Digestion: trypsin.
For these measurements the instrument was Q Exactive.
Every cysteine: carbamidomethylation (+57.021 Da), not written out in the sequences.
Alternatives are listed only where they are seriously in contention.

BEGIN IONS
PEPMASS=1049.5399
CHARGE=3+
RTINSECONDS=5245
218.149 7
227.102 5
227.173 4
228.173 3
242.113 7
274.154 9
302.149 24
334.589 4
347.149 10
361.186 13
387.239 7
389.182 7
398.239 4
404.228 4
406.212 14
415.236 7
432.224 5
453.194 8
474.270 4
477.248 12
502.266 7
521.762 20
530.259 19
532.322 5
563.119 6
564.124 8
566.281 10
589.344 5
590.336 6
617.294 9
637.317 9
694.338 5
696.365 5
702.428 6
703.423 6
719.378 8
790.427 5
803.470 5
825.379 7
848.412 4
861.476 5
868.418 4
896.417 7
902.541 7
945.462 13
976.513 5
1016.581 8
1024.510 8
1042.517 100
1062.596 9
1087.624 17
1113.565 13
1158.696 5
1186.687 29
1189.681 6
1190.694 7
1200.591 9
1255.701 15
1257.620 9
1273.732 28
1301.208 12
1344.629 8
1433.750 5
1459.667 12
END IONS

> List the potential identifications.
LLAPHGITVNAVSPGFIDSGSAPPEELAGMAK, 0.99

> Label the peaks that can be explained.
218.149 -> y2; 227.102 -> int. PE; 227.173 -> b2; 242.113 -> int. SPG; 302.149 -> int. PGF; 389.182 -> y4-NH3; 406.212 -> y4; 453.194 -> int. PPEE; 477.248 -> y5; 521.762 -> y10^2+; 530.259 -> int. PGFID; 532.322 -> b5; 566.281 -> int. PPEEL; 589.344 -> b6; 590.336 -> y6; 617.294 -> int. PGFIDS; 637.317 -> int. PPEELA; 702.428 -> b7; 719.378 -> y7; 803.470 -> b8; 848.412 -> y8; 902.541 -> b9; 945.462 -> y9; 1016.581 -> b10; 1024.510 -> y10-H2O; 1042.517 -> y10; 1087.624 -> b11; 1113.565 -> y11; 1158.696 -> a12; 1186.687 -> b12; 1200.591 -> y12; 1255.701 -> b13-H2O; 1257.620 -> y13; 1273.732 -> b13; 1344.629 -> y14; 1459.667 -> y15

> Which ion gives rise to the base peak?
The peak at m/z 1042.517 belongs to y10, i.e. the last 10 residues (PPEELAGMAK), charge 1+.

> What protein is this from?
3-oxoacyl-(Acyl-carrier-protein) reductase (fabG, A0A0K2GHN6), residues 172 to 203.